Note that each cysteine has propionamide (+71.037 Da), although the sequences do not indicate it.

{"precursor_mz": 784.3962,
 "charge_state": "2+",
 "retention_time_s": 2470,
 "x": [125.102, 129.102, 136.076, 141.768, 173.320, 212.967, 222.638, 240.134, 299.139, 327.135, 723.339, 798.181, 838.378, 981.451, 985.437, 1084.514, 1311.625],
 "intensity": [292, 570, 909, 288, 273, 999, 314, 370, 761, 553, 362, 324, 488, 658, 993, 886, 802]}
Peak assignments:
mz,ion
723.339,y6
838.378,y7
985.437,y8
1084.514,y9
1311.625,y11
240.134,b2-NH3
136.076,Imm-Y
Proposed sequence: KQNIVFDNEAYAR
Assignment confidence: 90%
Modified residues: none; Calculated monoisotopic mass: 1566.7791 Da; Matched intensity: 49%; Backbone bonds with an ion: 5 of 12; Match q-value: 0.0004; From protein: Leucine-rich PPR motif-containing protein, mitochondrial (LRPPRC, A0AAA9SR44); Residues: 1070-1082; Taxon: Bos taurus; Neutral mass: 1566.778 Da; Order taken from the database: K1-Q2, N3-I4, N8-R13

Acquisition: The sample under study is from Bos taurus. Recorded for this sample: strain: German Holstein; material: kidney cortex and medulla; medium: total mixed ration, 15% crude protein. Digestion of the proteins employed trypsin. The peptides were measured on Q Exactive HF.